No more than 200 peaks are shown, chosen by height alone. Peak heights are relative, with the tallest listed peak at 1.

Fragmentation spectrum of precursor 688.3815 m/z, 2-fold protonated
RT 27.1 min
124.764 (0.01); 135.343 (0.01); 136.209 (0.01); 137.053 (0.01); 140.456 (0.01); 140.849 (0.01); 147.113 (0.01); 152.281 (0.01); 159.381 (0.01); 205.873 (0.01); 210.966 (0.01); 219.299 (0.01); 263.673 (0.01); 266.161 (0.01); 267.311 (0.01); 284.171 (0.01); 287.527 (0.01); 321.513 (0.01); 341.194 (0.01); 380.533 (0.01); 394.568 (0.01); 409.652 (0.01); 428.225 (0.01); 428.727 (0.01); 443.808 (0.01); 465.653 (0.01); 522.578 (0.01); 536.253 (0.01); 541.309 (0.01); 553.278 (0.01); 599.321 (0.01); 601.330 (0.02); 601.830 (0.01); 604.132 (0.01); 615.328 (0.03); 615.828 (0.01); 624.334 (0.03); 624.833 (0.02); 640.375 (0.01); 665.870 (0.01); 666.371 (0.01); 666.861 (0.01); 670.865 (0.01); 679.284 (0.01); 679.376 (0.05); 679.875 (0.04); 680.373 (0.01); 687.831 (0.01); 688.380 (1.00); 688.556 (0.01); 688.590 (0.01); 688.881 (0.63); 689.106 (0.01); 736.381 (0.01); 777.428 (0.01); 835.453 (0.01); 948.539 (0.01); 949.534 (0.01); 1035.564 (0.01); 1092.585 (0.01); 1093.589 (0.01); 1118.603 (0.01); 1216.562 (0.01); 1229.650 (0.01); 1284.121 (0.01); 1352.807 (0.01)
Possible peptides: {"TRQNVHVLSGHK": "99%"}
Molecular formula: C58H98N22O17
Theoretical neutral mass: 1374.7480 Da
Precursor mass error: +0.3 ppm
Share of listed intensity explained: 92%
Bond coverage: 8 of 11
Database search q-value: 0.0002
Identified fragments: y1 = 147.113 | y2-H2O = 266.161 | y2 = 284.171 | y3 = 341.194 | y4 = 428.225 | y5 = 541.309 | b5 = 599.321 | b11++ = 615.328 | b11++ isotope = 615.828 | y6 = 640.375 | parent-H2O++ = 679.376 | parent-H2O++ isotope = 679.875 | parent-H2O++ 2nd isotope = 680.373 | parent++ = 688.380 | parent++ isotope = 688.881 | b6 = 736.381 | y7 = 777.428 | b7 = 835.453 | b8 = 948.539 | b8 isotope = 949.534 | b9 = 1035.564 | b10 = 1092.585 | b10 isotope = 1093.589 | y10 = 1118.603 | b11 = 1229.650

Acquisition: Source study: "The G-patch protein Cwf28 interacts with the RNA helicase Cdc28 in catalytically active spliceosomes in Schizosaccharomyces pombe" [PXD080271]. Sample: Schizosaccharomyces pombe. The enzyme used for digestion was trypsin. The mass spectrometer used was LTQ Orbitrap Elite, with HCD as the fragmentation method.